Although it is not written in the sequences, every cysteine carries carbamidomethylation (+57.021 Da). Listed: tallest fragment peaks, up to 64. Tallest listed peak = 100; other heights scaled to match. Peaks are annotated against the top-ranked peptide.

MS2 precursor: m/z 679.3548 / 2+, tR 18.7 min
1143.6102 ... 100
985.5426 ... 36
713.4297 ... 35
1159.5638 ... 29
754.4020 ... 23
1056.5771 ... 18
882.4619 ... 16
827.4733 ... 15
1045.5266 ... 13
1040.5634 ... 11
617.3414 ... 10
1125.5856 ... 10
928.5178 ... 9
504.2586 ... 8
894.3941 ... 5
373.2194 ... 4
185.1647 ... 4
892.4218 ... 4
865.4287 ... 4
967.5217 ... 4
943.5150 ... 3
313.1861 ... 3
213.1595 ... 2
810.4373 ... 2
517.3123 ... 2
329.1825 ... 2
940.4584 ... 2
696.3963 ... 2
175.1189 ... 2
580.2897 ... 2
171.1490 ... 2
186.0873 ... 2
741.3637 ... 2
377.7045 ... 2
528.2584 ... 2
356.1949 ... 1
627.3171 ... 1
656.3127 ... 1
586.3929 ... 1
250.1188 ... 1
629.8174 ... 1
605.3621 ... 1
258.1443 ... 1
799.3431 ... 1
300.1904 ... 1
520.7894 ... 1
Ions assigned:
* 171.1490 = a2
* 175.1189 = y1
* 313.1861 = b3
* 356.1949 = y3-NH3
* 373.2194 = y3
* 377.7045 = y6++
* 504.2586 = y4
* 580.2897 = y9++
* 617.3414 = y5
* 629.8174 = y10++
* 741.3637 = b6
* 754.4020 = y6
* 865.4287 = y7-NH3
* 882.4619 = y7
* 1045.5266 = y8
* 1159.5638 = y9
Proposed peptide: VVNYQHLMPTR, 0.99
Modifications: none; Calculated mass: 1356.6972 Da; Explained intensity: 30%; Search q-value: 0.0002; From protein: 60S ribosomal protein L27 (PPAR00522_LOCUS6452, A0A7S0YD97); Position in protein: 73-83; Neutral mass: 1356.695 Da; Residues whose order the peaks leave open: P9-T10

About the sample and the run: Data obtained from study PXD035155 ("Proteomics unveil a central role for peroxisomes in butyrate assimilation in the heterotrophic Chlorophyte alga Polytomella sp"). The sample comes from Polytomella sp. SAG 198.80. Experimental condition: strain: SAG 198.80; material: cells; medium: HBP medium with butyrate (1 gC/L); time: exponential growth phase. Proteolysis: trypsin. Mass spectrometer: Q Exactive HF.